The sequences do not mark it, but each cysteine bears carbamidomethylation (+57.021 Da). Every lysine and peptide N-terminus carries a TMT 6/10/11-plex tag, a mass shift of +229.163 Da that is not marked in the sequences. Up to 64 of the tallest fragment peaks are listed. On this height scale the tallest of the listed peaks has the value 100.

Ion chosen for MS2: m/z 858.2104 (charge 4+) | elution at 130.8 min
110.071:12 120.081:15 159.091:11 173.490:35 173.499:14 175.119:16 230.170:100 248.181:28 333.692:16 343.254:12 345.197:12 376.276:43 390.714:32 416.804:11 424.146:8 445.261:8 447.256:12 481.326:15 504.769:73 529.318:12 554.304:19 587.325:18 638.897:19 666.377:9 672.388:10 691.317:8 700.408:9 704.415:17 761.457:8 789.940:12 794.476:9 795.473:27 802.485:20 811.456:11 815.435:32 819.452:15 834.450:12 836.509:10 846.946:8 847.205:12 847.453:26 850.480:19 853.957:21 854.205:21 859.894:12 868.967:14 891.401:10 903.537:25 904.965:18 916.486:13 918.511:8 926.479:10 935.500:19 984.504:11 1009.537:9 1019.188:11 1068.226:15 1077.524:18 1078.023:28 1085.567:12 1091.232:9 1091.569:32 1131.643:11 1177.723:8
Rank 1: GTGINFWTKDDDETDVSEEVKK
Estimated probability: 99%
Close rivals: none found
Theoretical neutral mass: 3428.8123 Da; Error: +0.1 ppm; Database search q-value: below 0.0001; Stretches of unproven order: G1-G3, I4-N5, W7-D10, E13-D15, S17-E18, V20-K21
Annotation: tag ion 230.170, y1+ 376.276, b15++ isotope 1078.023, b11++ 847.453, p-NH3++++ 853.957, p-NH3++++ isotope 854.205, y7++ 638.897, b12++ 904.965, b15++ 1077.524, y4++ 481.326, F immonium 120.081, b6+ 819.452, y11++ 868.967, b10++ 789.940, y10++ 811.456, y3++ 416.804, W immonium 159.091, b5+ 672.388, y12++ 926.479, y6+ 1177.723, b3+ 445.261

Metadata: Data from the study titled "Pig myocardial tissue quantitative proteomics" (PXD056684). The sample originates from Sus scrofa domesticus. Experimental condition: strain: Large White; material: myocardial tissue. Proteins were cut into peptides with trypsin. Precursors were fragmented using HCD; instrument: Orbitrap Fusion.